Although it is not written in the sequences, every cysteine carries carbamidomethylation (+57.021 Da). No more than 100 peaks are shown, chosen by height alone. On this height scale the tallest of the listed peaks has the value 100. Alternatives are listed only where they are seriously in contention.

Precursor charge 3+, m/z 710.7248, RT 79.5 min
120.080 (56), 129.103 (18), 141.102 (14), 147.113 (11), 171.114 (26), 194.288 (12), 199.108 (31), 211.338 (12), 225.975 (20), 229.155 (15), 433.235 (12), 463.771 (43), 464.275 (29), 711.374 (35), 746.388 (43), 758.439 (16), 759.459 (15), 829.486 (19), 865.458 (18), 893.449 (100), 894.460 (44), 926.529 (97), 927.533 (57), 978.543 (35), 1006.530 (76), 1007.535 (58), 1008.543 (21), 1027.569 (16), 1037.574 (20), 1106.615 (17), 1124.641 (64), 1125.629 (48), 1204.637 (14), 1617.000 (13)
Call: LREEFAFLPTPALDLLER 90%
Modifications: none; Molecular formula: C99H156N24O28; Monoisotopic mass: 2129.1521 Da; Precursor error: +0.2 ppm; Intensity explained: 78%; Cleavages seen: 8 of 17; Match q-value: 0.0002
Peaks accounted for: Imm-F 120.08; internal-PT-CO 171.11; internal-PT 199.11; y8++ 463.77; y8++ M+1 464.28; b6 746.39; y6 758.44; y7 829.49; a7 865.46; b7 893.45; b7 M+1 894.46; y8 926.53; y8 M+1 927.53; b17++ 978.54; b8 1006.53; b8 M+1 1007.54; b8 M+2 1008.54; y9 1027.57; y10-H2O 1106.62; y10 1124.64; b10 1204.64

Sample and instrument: Organism(s): Scophthalmus maximus. Sample conditions: material: liver lipid droplets; time: 48 hours post-injection; treatment: PBS injection (control). Protein digestion was performed with trypsin. Mass spectrometer Q Exactive HF, fragmentation HCD.